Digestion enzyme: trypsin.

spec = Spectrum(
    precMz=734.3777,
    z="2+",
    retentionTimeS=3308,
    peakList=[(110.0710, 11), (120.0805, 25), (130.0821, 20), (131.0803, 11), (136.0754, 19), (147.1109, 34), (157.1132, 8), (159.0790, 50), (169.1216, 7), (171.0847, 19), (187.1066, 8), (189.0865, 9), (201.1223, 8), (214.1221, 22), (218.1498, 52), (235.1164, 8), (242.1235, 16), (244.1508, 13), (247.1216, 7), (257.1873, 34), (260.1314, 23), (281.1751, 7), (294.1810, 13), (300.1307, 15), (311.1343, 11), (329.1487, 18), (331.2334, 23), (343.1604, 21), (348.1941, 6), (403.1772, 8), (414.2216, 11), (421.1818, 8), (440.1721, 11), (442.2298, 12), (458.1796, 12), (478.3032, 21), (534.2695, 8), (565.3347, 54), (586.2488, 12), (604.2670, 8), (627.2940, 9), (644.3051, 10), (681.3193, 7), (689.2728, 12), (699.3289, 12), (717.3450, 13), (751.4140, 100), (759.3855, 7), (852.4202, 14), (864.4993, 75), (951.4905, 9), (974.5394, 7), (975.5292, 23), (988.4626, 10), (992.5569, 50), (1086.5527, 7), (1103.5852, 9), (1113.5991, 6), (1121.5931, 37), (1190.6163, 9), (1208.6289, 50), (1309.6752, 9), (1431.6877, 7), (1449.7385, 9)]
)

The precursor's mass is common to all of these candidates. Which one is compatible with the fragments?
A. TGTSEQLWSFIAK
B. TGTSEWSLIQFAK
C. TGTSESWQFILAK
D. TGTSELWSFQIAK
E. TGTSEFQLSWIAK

Answer: A, TGTSEQLWSFIAK. Matched b and y ions: 13 for A, 7 for B, 8 for C, 8 for D and 8 for E.

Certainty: high
Fragment ions:
* 751.4140 = y(6)
* 864.4993 = y(7)
* 565.3347 = y(5)
* 218.1498 = y(2)
* 159.0790 = b(2)
* 992.5569 = y(8)
* 1208.6289 = y(10)
* 1121.5931 = y(9)
* 147.1109 = y(1)
* 120.0805 = F immonium
* 975.5292 = y(8)-NH3
* 331.2334 = y(3)
* 478.3032 = y(4)
* 329.1487 = b(4)-H2O
* 717.3450 = b(7)
* 586.2488 = b(6)-H2O
* 699.3289 = b(7)-H2O
* 131.0803 = a(2)
* 189.0865 = int TS
* 1190.6163 = y(10)-H2O
* 1103.5852 = y(9)-H2O
* 1309.6752 = y(11)
* 201.1223 = y(2)-NH3
* 534.2695 = int LWSF
* 974.5394 = y(8)-H2O
* 348.1941 = int SFI